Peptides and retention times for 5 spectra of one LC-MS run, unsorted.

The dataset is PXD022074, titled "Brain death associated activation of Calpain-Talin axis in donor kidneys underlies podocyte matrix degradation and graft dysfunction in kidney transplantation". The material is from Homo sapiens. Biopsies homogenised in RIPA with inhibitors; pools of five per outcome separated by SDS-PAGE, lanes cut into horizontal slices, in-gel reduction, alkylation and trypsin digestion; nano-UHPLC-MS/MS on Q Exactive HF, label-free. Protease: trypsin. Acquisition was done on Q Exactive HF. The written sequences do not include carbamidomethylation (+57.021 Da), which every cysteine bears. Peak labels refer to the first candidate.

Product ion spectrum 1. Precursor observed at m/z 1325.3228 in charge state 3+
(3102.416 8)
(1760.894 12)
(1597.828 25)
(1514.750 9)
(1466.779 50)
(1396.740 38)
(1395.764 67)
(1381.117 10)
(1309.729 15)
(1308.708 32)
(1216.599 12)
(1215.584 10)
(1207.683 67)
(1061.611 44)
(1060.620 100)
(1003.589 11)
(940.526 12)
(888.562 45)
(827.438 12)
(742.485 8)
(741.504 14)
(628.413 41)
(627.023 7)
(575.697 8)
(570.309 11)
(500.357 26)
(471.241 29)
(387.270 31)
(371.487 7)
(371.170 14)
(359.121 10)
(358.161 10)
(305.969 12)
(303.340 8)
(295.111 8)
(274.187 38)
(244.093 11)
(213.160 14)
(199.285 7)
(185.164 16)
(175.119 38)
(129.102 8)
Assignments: y1+ 175.12 | y2+ 274.19 | y3+ 387.27 | y4+ 500.36 | y5+ 628.41 | y6+ 741.50 | y7+ 888.56 | y8+ 1003.59 | y9+ 1060.62 | y10+ 1207.68 | y11+ 1308.71 | y12+ 1395.76 | y13+ 1466.78 | y14+ 1597.83 | y15+ 1760.89 | b2+ 213.16 | b4+ 471.24 | b5+ 570.31 | b7+ 827.44 | b8+ 940.53 | b10+ 1215.58 | b13+ 1514.75 | a2+ 185.16 | internal EN 244.09 | internal YM 295.11 | internal VEE 358.16 | internal NED 359.12
Top hit: LVEEVKELCDGLELENEDVYMASTFGDFIQLLVR (confidence 0.99)
tR = 78.8 min

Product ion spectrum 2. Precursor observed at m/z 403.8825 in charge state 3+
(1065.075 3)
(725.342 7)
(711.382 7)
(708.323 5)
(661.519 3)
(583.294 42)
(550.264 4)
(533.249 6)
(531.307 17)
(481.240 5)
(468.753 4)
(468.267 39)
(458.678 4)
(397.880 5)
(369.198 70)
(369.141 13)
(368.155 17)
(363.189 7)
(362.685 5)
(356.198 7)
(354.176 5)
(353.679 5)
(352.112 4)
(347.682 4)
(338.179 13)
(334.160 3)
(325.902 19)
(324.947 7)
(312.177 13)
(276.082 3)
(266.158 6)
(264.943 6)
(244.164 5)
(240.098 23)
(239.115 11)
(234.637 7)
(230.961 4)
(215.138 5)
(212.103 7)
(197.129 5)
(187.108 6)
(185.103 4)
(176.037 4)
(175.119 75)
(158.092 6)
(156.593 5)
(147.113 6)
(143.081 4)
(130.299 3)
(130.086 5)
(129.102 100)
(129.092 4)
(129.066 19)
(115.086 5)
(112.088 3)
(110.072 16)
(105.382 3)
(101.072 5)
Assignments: y1+ 175.12 | y2+ 312.18 | y2++ 156.59 | y3+ 369.20 | y3++ 185.10 | y4+ 468.27 | y4++ 234.64 | y5+ 583.29 | y6+ 711.38 | y6++ 356.20 | y1-NH3+ 158.09 | y6-NH3++ 347.68 | y8-NH3++ 468.75 | b2-H2O+ 239.12 | b2-NH3+ 240.10 | b3-H2O+ 368.16 | b3-NH3+ 369.14 | b4-H2O+ 481.24 | b6-NH3+ 725.34 | b6-H2O++ 362.69 | a1+ 101.07 | precursor-H2O+++ 397.88 | immonium H 110.07 | immonium R-NH3 112.09
Top hit: QQELKDVGHR (confidence 0.99)
tR = 21.5 min

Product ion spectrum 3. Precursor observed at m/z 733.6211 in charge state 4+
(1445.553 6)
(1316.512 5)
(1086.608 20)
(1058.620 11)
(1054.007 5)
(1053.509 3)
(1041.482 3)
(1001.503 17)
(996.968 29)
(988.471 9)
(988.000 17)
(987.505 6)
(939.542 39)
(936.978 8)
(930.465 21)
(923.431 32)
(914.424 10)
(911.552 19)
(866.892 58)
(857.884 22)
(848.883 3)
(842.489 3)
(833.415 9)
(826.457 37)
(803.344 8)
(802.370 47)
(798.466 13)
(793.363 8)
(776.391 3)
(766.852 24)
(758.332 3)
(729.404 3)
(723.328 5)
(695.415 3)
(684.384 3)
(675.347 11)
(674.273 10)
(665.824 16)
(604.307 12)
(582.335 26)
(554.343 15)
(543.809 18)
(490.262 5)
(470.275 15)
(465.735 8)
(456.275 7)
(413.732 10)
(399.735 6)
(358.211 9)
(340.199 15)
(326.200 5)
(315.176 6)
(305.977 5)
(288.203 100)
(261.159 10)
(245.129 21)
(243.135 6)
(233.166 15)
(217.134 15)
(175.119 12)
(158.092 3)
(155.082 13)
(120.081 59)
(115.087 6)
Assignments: y1+ 175.12 | y2+ 288.20 | y4+ 490.26 | y5+ 604.31 | y6+ 675.35 | y7+ 776.39 | y8+ 833.42 | y9+ 930.47 | y9++ 465.74 | y12++ 665.82 | y13++ 723.33 | y14++ 766.85 | y15++ 802.37 | y16++ 866.89 | y17++ 923.43 | y18++ 996.97 | y19++ 1053.51 | b3+ 315.18 | b3++ 158.09 | b6+ 582.34 | b7++ 340.20 | b8+ 826.46 | b8++ 413.73 | b9+ 939.54 | b9++ 470.28 | b10+ 1086.61 | b10++ 543.81 | b17++ 936.98 | b18++ 1001.50 | y14-NH3++ 758.33 | y15-H2O++ 793.36 | y16-H2O++ 857.88 | y17-H2O++ 914.42 | a6+ 554.34 | a8+ 798.47 | a9+ 911.55 | a10+ 1058.62 | internal PG 155.08 | internal PF-CO 217.13 | internal FL-CO 233.17 | internal LE 243.14 | internal PF 245.13 | internal FL 261.16 | internal IPF 358.21 | immonium F 120.08 | y19++ M+1 1054.01
Top hit: GTRPGIPFLFLEASDRDEPGTANSDLR (confidence 0.99)
tR = 60.7 min

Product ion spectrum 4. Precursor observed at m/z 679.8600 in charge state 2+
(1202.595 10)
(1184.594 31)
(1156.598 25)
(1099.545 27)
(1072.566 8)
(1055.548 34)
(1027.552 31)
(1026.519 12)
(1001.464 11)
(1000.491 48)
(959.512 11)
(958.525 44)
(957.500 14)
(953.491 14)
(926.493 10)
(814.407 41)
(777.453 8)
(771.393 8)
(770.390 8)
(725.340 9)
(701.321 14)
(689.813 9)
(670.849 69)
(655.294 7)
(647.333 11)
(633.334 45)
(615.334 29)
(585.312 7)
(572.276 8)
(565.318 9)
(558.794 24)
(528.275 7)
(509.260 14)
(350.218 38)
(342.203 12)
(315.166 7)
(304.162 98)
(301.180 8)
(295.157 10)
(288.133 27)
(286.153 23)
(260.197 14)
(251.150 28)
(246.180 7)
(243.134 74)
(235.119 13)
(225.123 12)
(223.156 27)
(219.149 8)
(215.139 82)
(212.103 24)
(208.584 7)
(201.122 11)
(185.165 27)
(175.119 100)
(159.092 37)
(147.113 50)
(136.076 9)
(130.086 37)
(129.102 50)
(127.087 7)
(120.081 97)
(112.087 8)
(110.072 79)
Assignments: y1+ 175.12 | y2+ 304.16 | y7++ 509.26 | y8++ 558.79 | y9++ 615.33 | b2+ 243.13 | b3+ 342.20 | b4+ 528.28 | b8+ 1055.55 | b9+ 1184.59 | y2-H2O+ 286.15 | y4-NH3+ 572.28 | y5-NH3+ 701.32 | y6-NH3+ 814.41 | y7-NH3+ 1000.49 | y8-NH3+ 1099.55 | b2-H2O+ 225.12 | a2+ 215.14 | a8+ 1027.55 | a9+ 1156.60 | precursor-H2O++ 670.85 | internal WLER 585.31 | immonium R-NH3 112.09 | immonium W 159.09
Top hit: EIVWLEREER (confidence 0.99)
tR = 44.2 min

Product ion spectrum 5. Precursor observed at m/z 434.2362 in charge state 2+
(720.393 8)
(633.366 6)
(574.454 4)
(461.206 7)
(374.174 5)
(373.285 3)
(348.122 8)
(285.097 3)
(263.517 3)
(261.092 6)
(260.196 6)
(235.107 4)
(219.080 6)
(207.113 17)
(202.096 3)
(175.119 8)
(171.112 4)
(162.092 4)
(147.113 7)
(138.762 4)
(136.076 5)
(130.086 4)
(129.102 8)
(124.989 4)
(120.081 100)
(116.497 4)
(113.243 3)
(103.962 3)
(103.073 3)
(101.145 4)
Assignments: y1+ 147.11 | y2+ 260.20 | y3+ 373.29 | y5+ 633.37 | y6+ 720.39 | b2+ 235.11 | y1-H2O+ 129.10 | y1-NH3+ 130.09 | a2+ 207.11 | internal SM 219.08 | internal ME 261.09 | internal SME 348.12 | internal MEI 374.17 | internal SMEI 461.21 | immonium F 120.08
Top hit: FSMEILK (confidence 0.98)
tR = 49.9 min